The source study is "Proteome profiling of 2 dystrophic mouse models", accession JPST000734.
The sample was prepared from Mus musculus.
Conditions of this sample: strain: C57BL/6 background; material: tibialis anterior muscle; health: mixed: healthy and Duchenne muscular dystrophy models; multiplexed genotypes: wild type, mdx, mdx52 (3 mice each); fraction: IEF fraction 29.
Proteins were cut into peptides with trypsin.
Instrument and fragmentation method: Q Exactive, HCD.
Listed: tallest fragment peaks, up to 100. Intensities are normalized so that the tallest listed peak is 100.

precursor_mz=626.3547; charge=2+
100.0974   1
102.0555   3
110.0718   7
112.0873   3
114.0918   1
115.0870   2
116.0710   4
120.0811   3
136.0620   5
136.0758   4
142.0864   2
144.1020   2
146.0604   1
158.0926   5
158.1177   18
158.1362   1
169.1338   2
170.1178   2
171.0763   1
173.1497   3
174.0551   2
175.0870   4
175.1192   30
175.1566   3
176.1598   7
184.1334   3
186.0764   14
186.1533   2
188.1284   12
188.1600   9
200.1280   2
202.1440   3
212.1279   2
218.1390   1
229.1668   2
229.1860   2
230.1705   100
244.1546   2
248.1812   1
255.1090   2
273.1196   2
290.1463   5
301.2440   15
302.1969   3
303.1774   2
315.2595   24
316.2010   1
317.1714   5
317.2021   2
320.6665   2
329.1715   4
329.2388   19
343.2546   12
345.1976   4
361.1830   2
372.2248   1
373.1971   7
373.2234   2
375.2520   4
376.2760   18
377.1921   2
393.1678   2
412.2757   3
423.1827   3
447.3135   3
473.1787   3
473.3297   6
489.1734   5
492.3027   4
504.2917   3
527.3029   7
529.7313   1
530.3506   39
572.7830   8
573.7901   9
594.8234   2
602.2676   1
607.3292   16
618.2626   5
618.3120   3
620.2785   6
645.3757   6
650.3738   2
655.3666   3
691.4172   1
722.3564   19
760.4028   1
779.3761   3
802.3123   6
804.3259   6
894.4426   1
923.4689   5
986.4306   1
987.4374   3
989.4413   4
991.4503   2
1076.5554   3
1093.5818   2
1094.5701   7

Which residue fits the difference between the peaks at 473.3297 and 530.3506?
Spacing 57.0209 -> glycine (G), residue mass 57.0215.

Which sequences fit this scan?
(tmt)-VYDDGPK(tmt)
ID confidence: high

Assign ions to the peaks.
376.28: y_1, 473.33: y_2, 530.35: y_3, 645.38: y_4, 760.40: y_5, 923.47: y_6, 329.24: b_1, 492.30: b_2, 607.33: b_3, 722.36: b_4, 779.38: b_5, 301.24: a_1, 136.08: immonium Y, 230.17: tag ion

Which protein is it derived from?
NADPH oxidase 2 (Cybb, Q61093), residues 32 to 38.

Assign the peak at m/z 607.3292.
Peak at m/z 607.3292, assigned b_3: the first 3 residues (VYD), charge 1+.